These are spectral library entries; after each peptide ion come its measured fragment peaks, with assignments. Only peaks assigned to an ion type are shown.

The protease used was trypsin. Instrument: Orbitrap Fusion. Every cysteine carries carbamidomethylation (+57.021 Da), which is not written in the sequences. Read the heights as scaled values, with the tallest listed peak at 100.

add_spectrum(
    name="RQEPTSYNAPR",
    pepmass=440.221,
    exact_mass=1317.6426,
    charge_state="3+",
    peaks=[(414.209, 100, "b3"), (136.076, 88, "immonium Y"), (457.251, 77, "y4"), (255.145, 47, "y2-NH3"), (343.208, 39, "y3"), (707.347, 35, "y6"), (620.313, 33, "y5"), (272.171, 32, "y2"), (386.214, 31, "a3"), (175.119, 28, "y1"), (681.331, 23, "b6-H2O"), (285.167, 23, "b2"), (594.298, 22, "b5-H2O"), (699.340, 22, "b6"), (612.310, 16, "b5"), (671.349, 12, "a6"), (584.314, 12, "a5"), (158.092, 12, "y1-NH3"), (564.264, 10, "b10-NH3++"), (603.289, 9, "y5-NH3"), (157.108, 7, "y1-H2O"), (278.112, 6, "internal YN"), (341.169, 6, "b6-H2O++"), (397.181, 5, "b3-NH3"), (396.198, 5, "b3-H2O"), (511.261, 5, "b4"), (689.337, 5, "y6-H2O")]
)
Reliability: high, 99%

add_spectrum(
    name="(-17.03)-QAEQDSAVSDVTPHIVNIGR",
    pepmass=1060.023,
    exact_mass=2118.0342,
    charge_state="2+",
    peaks=[(905.531, 100, "y8"), (695.264, 48, "b7-H2O"), (555.204, 48, "b5"), (1307.707, 47, "y12"), (558.335, 45, "y5"), (624.224, 40, "b6-H2O"), (1006.577, 35, "y9"), (642.237, 32, "b6"), (459.267, 29, "y4"), (440.176, 23, "b4"), (312.118, 22, "b3"), (232.141, 18, "y2"), (1406.781, 17, "y13"), (671.421, 17, "y6"), (1105.644, 16, "y10"), (1221.676, 14, "y11 13C"), (240.097, 11, "internal EQ-H2O"), (1220.673, 10, "y11"), (812.342, 10, "b8"), (244.092, 10, "internal QD"), (175.119, 10, "y1"), (235.118, 8, "internal PH"), (713.275, 7, "b7"), (537.195, 7, "b5-H2O"), (329.145, 7, "internal AEQ"), (183.076, 6, "b2"), (538.177, 5, "b5-NH3"), (782.926, 5, "y15++"), (258.145, 5, "internal SAV"), (258.108, 5, "internal EQ"), (739.410, 5, "y14++")]
)
Reliability: high, 99%

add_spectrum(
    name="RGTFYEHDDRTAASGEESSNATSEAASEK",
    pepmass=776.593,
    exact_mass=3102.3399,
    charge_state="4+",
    peaks=[(897.395, 100, "b16++"), (822.383, 64, "y8"), (721.335, 61, "y7"), (961.915, 55, "b17++"), (832.873, 44, "b15++"), (1006.436, 38, "b8"), (893.421, 35, "y9"), (363.187, 31, "y3"), (641.613, 30, "b17+++"), (505.261, 28, "y5"), (754.351, 26, "b6"), (1039.941, 24, "b19-H2O++"), (804.365, 24, "b14++"), (760.847, 23, "b13++"), (434.224, 22, "y4"), (598.599, 22, "b16+++"), (996.428, 21, "b18-H2O++"), (634.303, 17, "y6"), (1005.434, 16, "b18++"), (1121.458, 15, "b9"), (1105.968, 14, "b20++"), (555.587, 13, "b15+++"), (725.327, 12, "b12++"), (888.881, 11, "b16-NH3++"), (1094.492, 11, "y11"), (875.406, 10, "y9-H2O"), (147.113, 10, "y1"), (276.155, 9, "y2"), (258.144, 8, "y2-H2O"), (199.071, 8, "internal ES-H2O"), (670.625, 8, "b18+++"), (536.577, 8, "b14+++"), (217.081, 8, "internal ES"), (446.208, 7, "b7++"), (462.246, 7, "b4"), (503.722, 7, "b8++"), (1048.951, 7, "b19++"), (202.081, 7, "internal SN"), (1181.526, 7, "y12"), (990.436, 7, "y10-NH3"), (953.407, 6, "b17-NH3++"), (288.118, 6, "internal SEA"), (625.308, 6, "b5"), (752.333, 6, "b13-NH3++")]
)
Reliability: high, 99%

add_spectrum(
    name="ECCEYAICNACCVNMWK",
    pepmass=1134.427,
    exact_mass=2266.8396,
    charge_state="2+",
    peaks=[(290.080, 100, "b2"), (453.143, 59, "internal CEY"), (578.276, 53, "y4"), (561.144, 52, "b4-H2O"), (432.101, 42, "b3-H2O"), (133.043, 40, "immonium C(cam)"), (333.192, 34, "y2"), (450.109, 33, "b3"), (272.069, 25, "b2-H2O"), (1342.513, 24, "y10"), (837.378, 23, "y6"), (813.259, 20, "b6"), (724.208, 20, "b5-H2O"), (1527.639, 19, "y12 13C"), (524.182, 19, "internal CEYA"), (464.232, 18, "y3"), (1456.591, 17, "y11 13C"), (346.117, 17, "internal CNA"), (159.092, 15, "immonium W"), (321.069, 14, "internal CC"), (579.153, 14, "b4"), (997.406, 14, "y7"), (795.245, 13, "b6-H2O"), (613.173, 13, "internal CCEY"), (1526.642, 12, "y12"), (677.339, 12, "y5"), (1182.491, 12, "y9"), (147.113, 12, "y1"), (262.085, 11, "a2"), (1455.592, 10, "y11"), (1068.444, 10, "y8"), (505.189, 9, "internal CVNM"), (136.076, 7, "immonium Y")]
)
Reliability: high, 99%